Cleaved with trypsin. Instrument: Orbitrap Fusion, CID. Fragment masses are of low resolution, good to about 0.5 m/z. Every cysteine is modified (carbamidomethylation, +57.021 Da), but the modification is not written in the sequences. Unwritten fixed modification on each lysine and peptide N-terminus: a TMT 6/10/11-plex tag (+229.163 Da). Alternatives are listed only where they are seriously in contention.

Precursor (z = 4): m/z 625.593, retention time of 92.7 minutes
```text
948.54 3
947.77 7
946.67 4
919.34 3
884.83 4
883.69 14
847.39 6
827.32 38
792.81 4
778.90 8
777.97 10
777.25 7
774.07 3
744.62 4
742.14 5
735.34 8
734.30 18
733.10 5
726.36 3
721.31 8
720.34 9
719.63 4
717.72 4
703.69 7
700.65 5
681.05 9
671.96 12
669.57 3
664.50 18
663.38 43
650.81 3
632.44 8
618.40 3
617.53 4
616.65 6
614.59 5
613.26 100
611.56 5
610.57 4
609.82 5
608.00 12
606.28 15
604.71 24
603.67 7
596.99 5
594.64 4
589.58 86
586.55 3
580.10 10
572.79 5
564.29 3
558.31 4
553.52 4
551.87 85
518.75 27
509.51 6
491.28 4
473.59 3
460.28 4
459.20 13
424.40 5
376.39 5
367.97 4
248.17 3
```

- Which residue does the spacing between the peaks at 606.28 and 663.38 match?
  The peaks are 57.10 apart, matching glycine (G) with residue mass 57.02.

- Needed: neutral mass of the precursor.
  2498.343 Da = 4 × (m/z − 1.00728).

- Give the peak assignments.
  m/z 459.20: y4
m/z 606.28: y5 +F
m/z 663.38: y6 +G
m/z 734.30: y7 +A
m/z 847.39: y8 +L
m/z 671.96: y18³⁺
m/z 518.75: b12³⁺
m/z 827.32: b13²⁺ +V
m/z 551.87: b13³⁺
m/z 883.69: b14²⁺ +L
m/z 589.58: b14³⁺
m/z 613.26: b15³⁺ +A
m/z 681.05: b17³⁺ +GF
m/z 460.28: y4 iso1
m/z 735.34: y7 iso1

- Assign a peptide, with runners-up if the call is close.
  {"NAAYYSPHGHILVLAGFGNLR": "near certain, 99%"}

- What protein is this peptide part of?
  Eukaryotic translation initiation factor 2A (EIF2A, Q9BY44), residues 318 to 338.

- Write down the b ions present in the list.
  b12, b13, b14, b15 and b17.

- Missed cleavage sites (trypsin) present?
  Zero missed sites.

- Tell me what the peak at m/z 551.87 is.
  It is b13³⁺ at m/z 551.87: the first 13 residues (NAAYYSPHGHILV), charge 3+.